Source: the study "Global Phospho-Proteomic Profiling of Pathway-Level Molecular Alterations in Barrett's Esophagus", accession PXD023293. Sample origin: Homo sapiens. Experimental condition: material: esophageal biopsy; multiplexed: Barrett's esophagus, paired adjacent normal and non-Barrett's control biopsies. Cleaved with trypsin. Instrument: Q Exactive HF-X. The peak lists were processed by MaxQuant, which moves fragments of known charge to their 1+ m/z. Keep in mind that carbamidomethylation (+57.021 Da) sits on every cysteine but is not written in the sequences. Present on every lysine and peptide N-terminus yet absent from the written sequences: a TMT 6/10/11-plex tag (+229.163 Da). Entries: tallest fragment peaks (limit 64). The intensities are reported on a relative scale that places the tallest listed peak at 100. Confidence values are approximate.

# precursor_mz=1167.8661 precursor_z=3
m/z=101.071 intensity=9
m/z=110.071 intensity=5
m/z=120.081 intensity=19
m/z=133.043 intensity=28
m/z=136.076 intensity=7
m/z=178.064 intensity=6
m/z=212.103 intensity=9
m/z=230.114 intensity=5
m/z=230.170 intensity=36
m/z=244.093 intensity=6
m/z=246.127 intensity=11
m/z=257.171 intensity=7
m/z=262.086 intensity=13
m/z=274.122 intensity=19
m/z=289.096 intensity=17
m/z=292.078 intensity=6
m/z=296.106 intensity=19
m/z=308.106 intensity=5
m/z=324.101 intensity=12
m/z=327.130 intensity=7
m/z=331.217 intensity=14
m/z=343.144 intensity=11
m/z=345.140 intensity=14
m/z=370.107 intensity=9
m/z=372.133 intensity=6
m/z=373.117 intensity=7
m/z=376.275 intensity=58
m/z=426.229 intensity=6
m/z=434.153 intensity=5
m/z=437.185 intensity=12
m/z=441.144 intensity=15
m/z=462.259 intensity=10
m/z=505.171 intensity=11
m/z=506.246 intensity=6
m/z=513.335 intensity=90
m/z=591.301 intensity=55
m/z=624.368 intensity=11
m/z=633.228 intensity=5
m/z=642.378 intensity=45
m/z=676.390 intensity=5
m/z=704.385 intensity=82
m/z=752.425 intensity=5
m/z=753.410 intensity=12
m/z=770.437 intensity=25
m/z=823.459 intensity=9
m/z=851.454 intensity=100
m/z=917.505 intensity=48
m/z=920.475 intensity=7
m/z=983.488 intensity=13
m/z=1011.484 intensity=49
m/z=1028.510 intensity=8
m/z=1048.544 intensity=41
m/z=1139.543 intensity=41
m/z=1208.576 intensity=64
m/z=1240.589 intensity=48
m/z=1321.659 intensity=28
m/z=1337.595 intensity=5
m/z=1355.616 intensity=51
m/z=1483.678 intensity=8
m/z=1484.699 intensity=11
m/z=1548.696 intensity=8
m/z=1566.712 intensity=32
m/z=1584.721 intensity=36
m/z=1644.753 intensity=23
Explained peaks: 101.071 [imm Q], 110.071 [imm H], 120.081 [imm F], 133.043 [imm C(cam)], 136.076 [imm Y], 212.103 [internal QT-H2O], 230.114 [internal QT], 230.170 [tag ion], 244.093 [internal DQ], 246.127 [internal CI-CO], 257.171 [y2(2+)], 262.086 [internal TC], 274.122 [internal CI], 289.096 [internal CQ], 292.078 [internal CM], 296.106 [internal CY-CO], 308.106 [internal FC], 324.101 [internal CY], 327.130 [internal QTD-H2O], 331.217 [b1], 345.140 [internal QTD], 376.275 [y1], 434.153 [internal CIC], 437.185 [internal ICY], 462.259 [b2], 505.171 [internal CQTD], 513.335 [y2], 591.301 [b3], 624.368 [y3-H2O], 642.378 [y3], 676.390 [a4], 704.385 [b4], 752.425 [y4-H2O], 753.410 [y4-NH3], 770.437 [y4], 823.459 [a5], 851.454 [b5], 917.505 [y5], 983.488 [a6], 1011.484 [b6], 1048.544 [y6], 1139.543 [b7], 1208.576 [y7], 1240.589 [b8], 1321.659 [y8], 1337.595 [b9-H2O], 1355.616 [b9], 1483.678 [b10], 1566.712 [b11-H2O], 1584.721 [b11], 1644.753 [y10]
Proposed peptides: {"TMELFCQTDQTCICYLCMFQEHK": "99%"}
Elemental formula: C144[13C]8H235N35[15N]2O45S6 | Calculated mass: 3500.5771 Da | Matched intensity: 92% | Source protein: Tripartite motif-containing protein 29 (TRIM29, Q14134) | Order taken from the database: C12-I13, C14-Y15